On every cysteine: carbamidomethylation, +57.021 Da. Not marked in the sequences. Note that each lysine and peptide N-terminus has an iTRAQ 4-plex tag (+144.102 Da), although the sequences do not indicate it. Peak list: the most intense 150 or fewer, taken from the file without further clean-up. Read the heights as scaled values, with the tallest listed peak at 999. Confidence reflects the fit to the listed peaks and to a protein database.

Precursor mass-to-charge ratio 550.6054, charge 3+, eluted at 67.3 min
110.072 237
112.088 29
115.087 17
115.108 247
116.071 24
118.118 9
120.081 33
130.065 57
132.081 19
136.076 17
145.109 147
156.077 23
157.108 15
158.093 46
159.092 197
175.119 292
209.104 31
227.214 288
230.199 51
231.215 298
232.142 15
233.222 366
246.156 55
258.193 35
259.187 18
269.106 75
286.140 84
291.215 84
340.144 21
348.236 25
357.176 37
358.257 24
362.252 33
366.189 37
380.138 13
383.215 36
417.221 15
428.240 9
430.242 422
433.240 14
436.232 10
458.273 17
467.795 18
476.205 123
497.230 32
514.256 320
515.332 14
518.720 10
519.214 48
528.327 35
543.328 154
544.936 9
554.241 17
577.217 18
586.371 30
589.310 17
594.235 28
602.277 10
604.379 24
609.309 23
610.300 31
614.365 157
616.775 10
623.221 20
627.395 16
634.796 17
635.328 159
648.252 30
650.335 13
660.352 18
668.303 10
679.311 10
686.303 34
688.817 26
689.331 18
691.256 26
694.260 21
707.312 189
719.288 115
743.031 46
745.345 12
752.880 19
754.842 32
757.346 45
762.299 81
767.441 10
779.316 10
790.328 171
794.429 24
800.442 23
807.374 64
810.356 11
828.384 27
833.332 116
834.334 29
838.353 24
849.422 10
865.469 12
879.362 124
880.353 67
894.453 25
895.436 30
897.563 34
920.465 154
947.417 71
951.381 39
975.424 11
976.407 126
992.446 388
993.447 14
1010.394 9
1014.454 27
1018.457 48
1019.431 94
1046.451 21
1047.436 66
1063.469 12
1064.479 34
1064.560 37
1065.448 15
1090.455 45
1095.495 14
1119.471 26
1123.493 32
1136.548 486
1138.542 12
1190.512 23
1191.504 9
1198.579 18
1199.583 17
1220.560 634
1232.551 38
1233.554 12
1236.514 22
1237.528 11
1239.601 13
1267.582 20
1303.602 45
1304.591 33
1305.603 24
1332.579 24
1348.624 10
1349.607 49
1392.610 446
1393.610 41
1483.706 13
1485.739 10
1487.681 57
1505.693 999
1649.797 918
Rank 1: unknown
Observed mass: 1648.794 Da

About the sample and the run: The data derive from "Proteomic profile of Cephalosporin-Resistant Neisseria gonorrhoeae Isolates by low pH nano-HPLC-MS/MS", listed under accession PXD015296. The sample originates from Neisseria gonorrhoeae. Sample details: material: cells; medium: GC agar; time: 20 h growth; extract: whole-cell lysate, tryptic peptides; itraq channels: reference strain ATCC 49226 (114) and three cephalosporin-resistant clinical isolates (115, 116, 117). Peptides were produced with trypsin as the protease. Note that the instrument was Q Exactive.